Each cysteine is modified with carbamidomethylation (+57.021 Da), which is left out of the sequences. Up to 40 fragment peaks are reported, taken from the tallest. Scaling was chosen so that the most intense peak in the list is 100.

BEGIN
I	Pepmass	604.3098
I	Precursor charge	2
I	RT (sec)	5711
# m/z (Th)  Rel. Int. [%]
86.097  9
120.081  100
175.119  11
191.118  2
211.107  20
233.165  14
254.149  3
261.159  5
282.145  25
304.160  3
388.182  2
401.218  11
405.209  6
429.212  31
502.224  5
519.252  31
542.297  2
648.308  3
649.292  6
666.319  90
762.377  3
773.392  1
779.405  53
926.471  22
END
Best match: LN[Ammonia-loss]AFLFNTER
Probability: 0.75
Fragment matches:
L/I immonium	86.097
F immonium	120.081
y1	175.119
b2	211.107
int. FL-CO	233.165
a3	254.149
int. FL	261.159
b3	282.145
y2	304.160
y3-NH3	388.182
a4	401.218
y3	405.209
b4	429.212
y4-NH3	502.224
y4	519.252
b5	542.297
y5-H2O	648.308
y5-NH3	649.292
y5	666.319
y6-NH3	762.377
y6	779.405
y7	926.471

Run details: Sample source (organism): Sordaria macrospora. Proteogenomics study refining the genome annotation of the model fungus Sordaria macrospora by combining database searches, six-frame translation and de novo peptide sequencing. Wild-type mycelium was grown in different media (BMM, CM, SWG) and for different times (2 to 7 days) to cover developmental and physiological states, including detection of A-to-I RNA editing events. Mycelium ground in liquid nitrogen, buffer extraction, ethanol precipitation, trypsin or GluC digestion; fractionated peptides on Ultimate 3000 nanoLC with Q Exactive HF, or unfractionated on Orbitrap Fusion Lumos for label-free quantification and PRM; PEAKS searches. Enzyme used for proteolysis: trypsin.